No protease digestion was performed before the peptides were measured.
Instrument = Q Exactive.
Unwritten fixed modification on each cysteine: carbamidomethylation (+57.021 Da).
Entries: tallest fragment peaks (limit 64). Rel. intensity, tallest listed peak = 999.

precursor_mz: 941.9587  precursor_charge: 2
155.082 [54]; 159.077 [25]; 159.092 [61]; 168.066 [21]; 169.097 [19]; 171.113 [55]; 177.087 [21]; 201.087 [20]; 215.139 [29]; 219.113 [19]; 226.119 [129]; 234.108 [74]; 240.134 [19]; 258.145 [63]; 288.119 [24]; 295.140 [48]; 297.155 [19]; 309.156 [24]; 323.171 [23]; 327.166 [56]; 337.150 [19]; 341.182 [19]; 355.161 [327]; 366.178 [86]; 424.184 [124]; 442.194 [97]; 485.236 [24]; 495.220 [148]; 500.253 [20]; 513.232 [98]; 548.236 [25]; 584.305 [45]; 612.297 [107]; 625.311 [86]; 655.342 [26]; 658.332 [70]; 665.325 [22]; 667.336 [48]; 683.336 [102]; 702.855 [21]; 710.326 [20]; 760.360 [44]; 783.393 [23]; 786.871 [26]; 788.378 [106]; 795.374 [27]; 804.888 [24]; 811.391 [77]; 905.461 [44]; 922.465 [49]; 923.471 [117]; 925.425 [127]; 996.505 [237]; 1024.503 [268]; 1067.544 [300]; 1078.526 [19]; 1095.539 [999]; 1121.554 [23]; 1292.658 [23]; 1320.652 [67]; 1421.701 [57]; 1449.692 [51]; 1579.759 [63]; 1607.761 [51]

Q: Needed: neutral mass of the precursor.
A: The value is 1881.903 Da, the product of (m/z − 1.00728) and 2.

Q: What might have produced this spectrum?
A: SRSFFWNVAPGAESAVAS (confidence 99%)

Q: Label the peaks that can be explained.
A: 155.082 internal PG | 159.077 y2-H2O | 159.092 W immonium | 169.097 internal AP | 171.113 internal VA | 177.087 y2 | 201.087 internal AE | 226.119 internal APG | 258.145 y3-H2O | 288.119 internal AES | 297.155 internal APGA | 355.161 internal PGAE | 442.194 internal PGAES | 513.232 internal PGAESA | 625.311 b5 | 760.360 b14-NH3 2+ | 783.393 a6 | 788.378 y9 | 795.374 b15-H2O 2+ | 811.391 b6 | 925.425 b7 | 996.505 a8 | 1024.503 b8 | 1067.544 a9 | 1095.539 b9 | 1292.658 a12 | 1320.652 b12 | 1421.701 a13 | 1449.692 b13 | 1579.759 a15 | 1607.761 b15